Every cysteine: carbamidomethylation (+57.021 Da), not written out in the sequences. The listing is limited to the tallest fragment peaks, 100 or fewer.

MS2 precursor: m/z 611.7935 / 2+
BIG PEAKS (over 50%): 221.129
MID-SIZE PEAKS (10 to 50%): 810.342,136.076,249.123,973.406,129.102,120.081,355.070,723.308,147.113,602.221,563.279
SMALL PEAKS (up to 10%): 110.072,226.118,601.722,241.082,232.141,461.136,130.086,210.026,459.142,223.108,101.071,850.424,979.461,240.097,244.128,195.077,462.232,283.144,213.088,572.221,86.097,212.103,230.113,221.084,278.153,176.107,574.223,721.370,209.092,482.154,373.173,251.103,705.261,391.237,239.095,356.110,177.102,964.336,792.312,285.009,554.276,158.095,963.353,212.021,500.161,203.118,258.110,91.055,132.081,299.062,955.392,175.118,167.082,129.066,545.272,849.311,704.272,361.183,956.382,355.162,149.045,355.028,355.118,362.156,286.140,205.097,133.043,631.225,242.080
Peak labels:
86.10  imm L/I
129.10  y1-H2O
130.09  y1-NH3
133.04  imm C(cam)
147.11  y1
226.12  b2-H2O
244.13  b2
278.15  y2
355.16  b3-H2O
373.17  b3
391.24  y3
545.27  y9-H2O^2+
554.28  y9^2+
721.37  y6
850.42  y7
979.46  y8
Candidates, best first:
* DKEEACVLMK, very likely, 90%
Explained intensity: 15%
Backbone bonds with an ion: 7 of 9
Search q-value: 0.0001
Protein match: Carbamoyl phosphate synthase large chain (carB, O25577)
Location: 968-977
Protein's organism: Helicobacter pylori
Observed mass: 1221.572 Da
Stretches of unproven order: A5-V7

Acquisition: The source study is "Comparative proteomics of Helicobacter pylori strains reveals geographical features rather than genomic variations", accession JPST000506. Conditions of this sample: organism: Helicobacter pylori. Proteins were proteolysed with trypsin.